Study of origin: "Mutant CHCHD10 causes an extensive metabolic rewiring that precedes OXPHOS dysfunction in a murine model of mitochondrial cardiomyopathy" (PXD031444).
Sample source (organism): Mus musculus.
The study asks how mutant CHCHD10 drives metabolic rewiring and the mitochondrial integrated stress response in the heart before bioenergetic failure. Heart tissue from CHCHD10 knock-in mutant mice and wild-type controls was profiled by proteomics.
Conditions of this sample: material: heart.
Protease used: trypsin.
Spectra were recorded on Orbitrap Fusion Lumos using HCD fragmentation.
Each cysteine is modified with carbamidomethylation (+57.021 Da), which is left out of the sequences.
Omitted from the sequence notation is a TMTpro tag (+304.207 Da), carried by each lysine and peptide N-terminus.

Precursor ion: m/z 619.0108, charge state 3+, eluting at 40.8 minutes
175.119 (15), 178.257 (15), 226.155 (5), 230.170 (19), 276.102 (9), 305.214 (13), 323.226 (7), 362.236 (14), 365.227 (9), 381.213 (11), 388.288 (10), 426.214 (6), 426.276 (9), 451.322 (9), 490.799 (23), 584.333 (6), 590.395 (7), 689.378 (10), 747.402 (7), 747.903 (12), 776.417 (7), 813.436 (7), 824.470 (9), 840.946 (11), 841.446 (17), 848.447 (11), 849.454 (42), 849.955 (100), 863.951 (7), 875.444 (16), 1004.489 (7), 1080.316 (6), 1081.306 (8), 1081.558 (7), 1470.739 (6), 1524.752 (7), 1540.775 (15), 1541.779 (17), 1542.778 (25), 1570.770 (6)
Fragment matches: 490.799 y5++; 875.444 b6; 175.119 y1; 362.236 b1; 305.214 cleaved tag; 747.903 y10++ 13C; 689.378 b4; 426.276 y4++; 1004.489 b7; 590.395 y2-NH3; 747.402 y10++
Proposed peptide: GPTEADELMKR (prob. 0.90)
Mods: only the fixed ones | Molecular formula: C67[13C]14H137N17[15N]4O25S | Explained intensity: 24% | Backbone bonds with an ion: 5 of 10 | Source protein: Glucose-6-phosphate 1-dehydrogenase X (G6pdx, Q00612) | Measured neutral mass: 1854.011 Da